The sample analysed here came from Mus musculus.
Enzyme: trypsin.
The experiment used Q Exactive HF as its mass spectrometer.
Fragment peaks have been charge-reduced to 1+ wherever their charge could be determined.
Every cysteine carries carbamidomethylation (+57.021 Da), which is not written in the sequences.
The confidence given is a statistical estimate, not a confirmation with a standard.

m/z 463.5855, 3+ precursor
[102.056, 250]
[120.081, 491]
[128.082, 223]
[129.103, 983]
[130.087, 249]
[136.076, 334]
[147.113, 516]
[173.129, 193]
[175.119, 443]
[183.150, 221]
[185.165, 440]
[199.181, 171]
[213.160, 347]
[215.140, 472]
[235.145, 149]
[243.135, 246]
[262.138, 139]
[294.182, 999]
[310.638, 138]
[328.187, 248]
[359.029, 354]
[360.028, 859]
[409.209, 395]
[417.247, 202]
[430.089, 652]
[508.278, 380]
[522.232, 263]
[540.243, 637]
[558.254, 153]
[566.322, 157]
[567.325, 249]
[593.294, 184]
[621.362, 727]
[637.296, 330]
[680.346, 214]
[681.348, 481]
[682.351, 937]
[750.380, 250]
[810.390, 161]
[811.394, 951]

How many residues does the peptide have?
It has 12 residues.

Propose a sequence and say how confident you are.
EGNKEPILVDFK
Certainty: very high

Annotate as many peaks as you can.
102.056 = a1+, 120.081 = F immonium, 129.103 = y1-H2O+, 130.087 = y1-NH3+, 147.113 = y1+, 294.182 = y2+, 328.187 = internal-LVD, 409.209 = y3+, 508.278 = y4+, 540.243 = b5-H2O+, 558.254 = b5+, 621.362 = y5+, 637.296 = b6-H2O+, 750.380 = b7-H2O+

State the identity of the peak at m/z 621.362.
At m/z 621.362 the ion is y5+, which denotes the last 5 residues (LVDFK), charge 1+.

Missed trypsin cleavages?
n = 1; after K4.

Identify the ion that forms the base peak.
m/z 294.182 is y2+: the last 2 residues (FK), charge 1+.

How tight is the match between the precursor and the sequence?
Taking 463.5855 as the calculated m/z, the error equals 0.0 ppm.